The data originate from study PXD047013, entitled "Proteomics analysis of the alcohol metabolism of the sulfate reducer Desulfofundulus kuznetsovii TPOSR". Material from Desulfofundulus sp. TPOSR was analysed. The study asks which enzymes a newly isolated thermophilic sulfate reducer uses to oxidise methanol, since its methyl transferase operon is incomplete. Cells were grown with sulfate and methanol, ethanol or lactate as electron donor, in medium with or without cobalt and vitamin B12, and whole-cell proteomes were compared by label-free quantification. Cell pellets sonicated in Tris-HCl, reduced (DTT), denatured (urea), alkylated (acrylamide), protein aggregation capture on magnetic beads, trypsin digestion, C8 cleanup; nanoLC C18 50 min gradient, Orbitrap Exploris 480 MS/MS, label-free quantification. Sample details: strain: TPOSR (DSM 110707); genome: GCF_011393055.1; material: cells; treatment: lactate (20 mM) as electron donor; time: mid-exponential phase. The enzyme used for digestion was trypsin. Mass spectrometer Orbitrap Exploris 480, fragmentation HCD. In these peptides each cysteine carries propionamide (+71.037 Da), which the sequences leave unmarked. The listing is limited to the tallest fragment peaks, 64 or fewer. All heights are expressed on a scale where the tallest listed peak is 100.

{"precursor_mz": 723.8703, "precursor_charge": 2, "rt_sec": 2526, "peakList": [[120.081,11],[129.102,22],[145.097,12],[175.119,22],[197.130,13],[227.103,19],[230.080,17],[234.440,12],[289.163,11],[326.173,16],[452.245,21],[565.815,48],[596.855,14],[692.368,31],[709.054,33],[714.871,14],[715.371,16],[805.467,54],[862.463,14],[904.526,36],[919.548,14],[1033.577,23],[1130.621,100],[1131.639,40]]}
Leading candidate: DGGSPEVIQEIFR
P(correct): 99%
Mods: none; Elemental formula: C63H99N17O22; Cleavages seen: 7 of 12; Protein match: Chemotaxis protein CheA (GFC01_04640, A0A6N7INS9); Location: 31-43; Residues whose order the peaks leave open: D1-G3, Q9-F12
Explained peaks:
- imm F, 120.081
- y1, 175.119
- internal PE, 227.103
- b3, 230.080
- internal PEV, 326.173
- y9^2, 565.815
- y5, 692.368
- precursor-18^2, 714.871
- precursor-18^2 13C, 715.371
- y6, 805.467
- y7, 904.526
- y8, 1033.577
- y9, 1130.621